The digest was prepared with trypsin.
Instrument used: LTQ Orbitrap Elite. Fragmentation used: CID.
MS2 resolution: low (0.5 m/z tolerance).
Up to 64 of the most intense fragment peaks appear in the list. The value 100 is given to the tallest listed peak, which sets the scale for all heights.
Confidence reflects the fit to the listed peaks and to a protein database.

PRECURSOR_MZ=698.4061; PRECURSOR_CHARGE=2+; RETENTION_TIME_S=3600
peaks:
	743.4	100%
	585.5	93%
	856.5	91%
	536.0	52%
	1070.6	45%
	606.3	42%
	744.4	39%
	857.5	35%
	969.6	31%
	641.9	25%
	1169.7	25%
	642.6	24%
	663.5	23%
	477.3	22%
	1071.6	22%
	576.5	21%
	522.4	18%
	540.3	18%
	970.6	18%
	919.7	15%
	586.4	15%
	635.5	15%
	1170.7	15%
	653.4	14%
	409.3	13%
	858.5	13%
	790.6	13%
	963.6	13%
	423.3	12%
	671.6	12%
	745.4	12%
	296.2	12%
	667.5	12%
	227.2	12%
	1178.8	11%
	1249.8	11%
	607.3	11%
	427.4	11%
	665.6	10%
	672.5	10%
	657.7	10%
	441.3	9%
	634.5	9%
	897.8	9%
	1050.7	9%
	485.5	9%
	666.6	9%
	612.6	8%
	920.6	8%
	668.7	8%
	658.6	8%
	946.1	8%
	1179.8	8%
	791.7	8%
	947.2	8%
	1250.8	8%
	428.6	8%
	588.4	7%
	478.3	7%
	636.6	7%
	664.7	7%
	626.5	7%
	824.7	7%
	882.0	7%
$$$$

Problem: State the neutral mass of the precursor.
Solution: Neutral mass: 1394.798 Da; formula: (m/z − 1.00728) × 2.

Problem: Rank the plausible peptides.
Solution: ILVTLLHEMQAK
Confidence: 99%

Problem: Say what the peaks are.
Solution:
mz,ion
477.3,y4
606.3,y5
743.4,y6
856.5,y7
969.6,y8
485.5,y8++
1070.6,y9
536.0,y9++
1169.7,y10
585.5,y10++
641.9,y11++
227.2,b2
427.4,b4
540.3,b5
653.4,b6
790.6,b7
919.7,b8
1050.7,b9
1178.8,b10
1249.8,b11
588.4,y5-H2O
409.3,b4-H2O
522.4,b5-H2O
635.5,b6-H2O
478.3,y4 iso1
607.3,y5 iso1
636.6,b6-H2O iso1
744.4,y6 iso1
791.7,b7 iso1
857.5,y7 iso1
920.6,b8 iso1
970.6,y8 iso1
1071.6,y9 iso1
1170.7,y10 iso1
1179.8,b10 iso1
1250.8,b11 iso1

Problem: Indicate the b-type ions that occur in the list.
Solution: b2, b4, b5, b6, b7, b8, b9, b10 and b11.

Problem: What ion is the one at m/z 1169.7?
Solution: m/z 1169.7 is assigned as y10, that is, the last 10 residues (VTLLHEMQAK), charge 1+.

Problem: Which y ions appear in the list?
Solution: y4, y5, y6, y7, y8, y9, y10 and y11.

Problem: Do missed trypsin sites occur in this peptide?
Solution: Zero missed sites.